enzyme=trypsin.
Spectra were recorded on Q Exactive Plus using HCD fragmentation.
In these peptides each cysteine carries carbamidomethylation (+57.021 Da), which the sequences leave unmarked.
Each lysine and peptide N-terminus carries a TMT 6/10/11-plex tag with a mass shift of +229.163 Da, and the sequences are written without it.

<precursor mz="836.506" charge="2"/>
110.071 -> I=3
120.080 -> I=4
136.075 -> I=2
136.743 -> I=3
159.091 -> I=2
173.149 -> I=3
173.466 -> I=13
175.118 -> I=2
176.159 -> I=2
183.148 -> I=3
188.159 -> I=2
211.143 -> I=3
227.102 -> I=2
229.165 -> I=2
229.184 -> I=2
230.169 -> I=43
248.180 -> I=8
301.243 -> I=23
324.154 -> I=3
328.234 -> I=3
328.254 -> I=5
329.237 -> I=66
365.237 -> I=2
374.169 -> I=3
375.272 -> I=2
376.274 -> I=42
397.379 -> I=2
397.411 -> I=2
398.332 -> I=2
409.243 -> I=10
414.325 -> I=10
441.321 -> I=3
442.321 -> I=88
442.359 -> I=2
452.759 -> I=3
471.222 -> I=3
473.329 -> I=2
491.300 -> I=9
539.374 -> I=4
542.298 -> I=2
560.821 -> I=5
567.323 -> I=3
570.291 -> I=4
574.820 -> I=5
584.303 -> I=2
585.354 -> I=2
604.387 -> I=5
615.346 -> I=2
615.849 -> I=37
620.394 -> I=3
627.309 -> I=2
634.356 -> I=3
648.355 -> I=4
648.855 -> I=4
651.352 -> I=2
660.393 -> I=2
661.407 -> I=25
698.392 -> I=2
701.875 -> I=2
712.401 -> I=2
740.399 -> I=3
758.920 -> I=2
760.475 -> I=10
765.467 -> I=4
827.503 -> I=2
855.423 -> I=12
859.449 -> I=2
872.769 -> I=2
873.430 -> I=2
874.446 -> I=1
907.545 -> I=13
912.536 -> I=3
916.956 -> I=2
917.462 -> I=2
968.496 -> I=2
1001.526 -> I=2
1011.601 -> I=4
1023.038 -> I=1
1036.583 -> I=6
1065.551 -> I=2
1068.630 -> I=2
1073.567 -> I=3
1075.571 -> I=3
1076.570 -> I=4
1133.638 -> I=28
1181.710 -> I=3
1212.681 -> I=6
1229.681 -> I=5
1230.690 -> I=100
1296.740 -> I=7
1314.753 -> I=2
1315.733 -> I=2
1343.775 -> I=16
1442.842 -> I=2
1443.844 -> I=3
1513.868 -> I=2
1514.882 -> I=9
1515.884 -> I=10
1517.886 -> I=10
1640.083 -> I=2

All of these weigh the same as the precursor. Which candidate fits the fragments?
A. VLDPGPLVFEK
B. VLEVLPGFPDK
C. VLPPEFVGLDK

Choose C, VLPPEFVGLDK. Series b and y, matched ions: 7 for A, 9 for B and 21 for C.

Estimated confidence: secure, 99%
Explained peaks: [(376.274, "y(1) +K"), (491.300, "y(2) +D"), (604.387, "y(3) +L"), (661.407, "y(4) +G"), (760.475, "y(5) +V"), (907.545, "y(6) +F"), (1036.583, "y(7) +E"), (1133.638, "y(8) +P"), (567.323, "y(8) 2+"), (1230.690, "y(9) +P"), (615.849, "y(9) 2+"), (1343.775, "y(10) +L"), (329.237, "b(1) +V"), (442.321, "b(2) +L"), (539.374, "b(3) +P"), (765.467, "b(5) +PE"), (912.536, "b(6) +F"), (1011.601, "b(7) +V"), (1068.630, "b(8) +G"), (1181.710, "b(9) +L"), (1296.740, "b(10) +D"), (1212.681, "y(9)-H2O"), (301.243, "a(1)"), (414.325, "a(2)"), (827.503, "precursor-H2O 2+"), (183.148, "int LP-CO"), (211.143, "int LP"), (227.102, "int PE"), (324.154, "int PPE"), (374.169, "int PEF"), (471.222, "int PPEF"), (570.291, "int PPEFV"), (627.309, "int PPEFVG"), (120.080, "imm F"), (230.169, "cleaved tag")]